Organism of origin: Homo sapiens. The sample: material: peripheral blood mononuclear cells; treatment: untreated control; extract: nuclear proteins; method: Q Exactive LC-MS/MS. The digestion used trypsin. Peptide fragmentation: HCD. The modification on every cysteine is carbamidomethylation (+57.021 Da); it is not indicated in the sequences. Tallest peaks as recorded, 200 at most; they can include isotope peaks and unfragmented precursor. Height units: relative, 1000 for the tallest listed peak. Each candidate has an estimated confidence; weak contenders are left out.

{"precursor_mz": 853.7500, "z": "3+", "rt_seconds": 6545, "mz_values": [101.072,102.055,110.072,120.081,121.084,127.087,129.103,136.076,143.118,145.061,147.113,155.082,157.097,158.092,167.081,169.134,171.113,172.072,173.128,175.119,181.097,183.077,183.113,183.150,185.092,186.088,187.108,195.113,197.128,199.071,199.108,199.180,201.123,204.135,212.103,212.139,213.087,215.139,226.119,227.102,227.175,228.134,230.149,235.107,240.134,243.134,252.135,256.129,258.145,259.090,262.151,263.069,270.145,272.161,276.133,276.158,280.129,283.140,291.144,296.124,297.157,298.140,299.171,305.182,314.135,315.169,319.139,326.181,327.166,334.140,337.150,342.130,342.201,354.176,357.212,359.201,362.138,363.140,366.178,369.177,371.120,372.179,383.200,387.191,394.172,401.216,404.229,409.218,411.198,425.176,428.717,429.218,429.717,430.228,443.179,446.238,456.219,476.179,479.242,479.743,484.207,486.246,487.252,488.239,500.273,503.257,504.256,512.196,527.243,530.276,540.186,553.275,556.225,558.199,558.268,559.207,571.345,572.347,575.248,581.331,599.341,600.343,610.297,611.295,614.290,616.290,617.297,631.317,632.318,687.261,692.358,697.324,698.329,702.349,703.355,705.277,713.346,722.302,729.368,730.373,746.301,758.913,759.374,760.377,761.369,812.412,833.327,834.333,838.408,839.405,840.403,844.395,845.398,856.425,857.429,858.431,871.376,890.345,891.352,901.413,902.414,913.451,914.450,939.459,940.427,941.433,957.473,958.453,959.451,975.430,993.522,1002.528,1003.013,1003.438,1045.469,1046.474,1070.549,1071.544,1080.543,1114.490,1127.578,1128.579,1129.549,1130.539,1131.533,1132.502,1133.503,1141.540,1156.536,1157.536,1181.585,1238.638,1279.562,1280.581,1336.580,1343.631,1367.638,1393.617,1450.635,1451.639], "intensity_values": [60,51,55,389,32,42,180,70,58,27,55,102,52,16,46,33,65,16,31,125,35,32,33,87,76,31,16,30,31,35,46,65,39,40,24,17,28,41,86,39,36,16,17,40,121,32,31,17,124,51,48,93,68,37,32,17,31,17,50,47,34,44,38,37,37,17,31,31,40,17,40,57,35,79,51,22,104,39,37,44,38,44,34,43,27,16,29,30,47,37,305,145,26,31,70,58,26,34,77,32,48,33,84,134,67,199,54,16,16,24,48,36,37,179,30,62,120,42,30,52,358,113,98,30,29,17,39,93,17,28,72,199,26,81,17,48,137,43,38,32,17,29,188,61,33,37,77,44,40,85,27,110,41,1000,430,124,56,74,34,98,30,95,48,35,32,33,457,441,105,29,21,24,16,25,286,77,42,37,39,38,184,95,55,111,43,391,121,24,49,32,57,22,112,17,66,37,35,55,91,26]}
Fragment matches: 856.425 = y9, 957.473 = y10, 857.429 = y9+i, 120.081 = imm. F, 599.341 = b5, 428.717 = y9^2, 503.257 = y5, 759.374 = y8, 1127.578 = y12, 429.218 = y9^2+i, 175.119 = y1, 258.145 = b2, 858.431 = y9+2i, 240.134 = b2-18, 571.345 = a5, 600.343 = b5+i, 155.082 = internal-PG, 1128.579 = y12+i, 631.317 = y6, 226.119 = internal-PGA, 839.405 = y9-17, 702.349 = y7, 354.176 = internal-PGAQ, 479.242 = y10^2, 185.092 = b3-18^2, 443.179 = internal-PSEE, 500.273 = b4, 171.113 = internal-GI, 760.377 = y8+i, 101.072 = imm. Q, 143.118 = internal-GI-28, 446.238 = y4, 504.256 = y5+i, 581.331 = b5-18, 259.090 = internal-EE, 102.055 = imm. E, 1156.536 = b10, 705.277 = internal-PSEEDF, 262.151 = y2, 296.124 = internal-PSE-18, 411.198 = internal-PGAQG, 199.108 = internal-TP, 369.177 = b3-18, 372.179 = internal-EEL, 387.191 = b3, 1070.549 = y11, 127.087 = internal-PG-28, 572.347 = a5+i, 215.139 = internal-IT, 838.408 = y9-18, 327.166 = internal-TPGA, 299.171 = internal-QGI, 314.135 = internal-PSE, 1071.544 = y11+i, 272.161 = internal-GIT, 342.201 = internal-ELV, 939.459 = y10-18, 181.097 = internal-TP-18, 169.134 = internal-VP-28, 276.133 = internal-FQ, 1157.536 = b10+i, 479.743 = y10^2+i, 243.134 = internal-EL, 121.084 = imm. F+i, 252.135 = y5^2, 186.088 = internal-QG, 197.128 = internal-VP, 614.290 = y6-17, 840.403 = y9-17+i, 429.717 = y9^2+2i, 632.318 = y6+i, 283.140 = internal-QGP, 703.355 = y7+i, 230.149 = a2, 256.129 = internal-TPG, 158.092 = y1-17
Proposed peptide: KEELVPSEEDFQGITPGAQGPSSR picked at isotope +1 (strong)
Monoisotopic mass: 2557.2296 Da; Bond coverage: 16 of 23; Taxon: Homo sapiens; Observed mass: 2558.228 Da (M+1 peak); Order not shown by the fragments: K1-E2, P6-D10, F11-Q12, P21-S22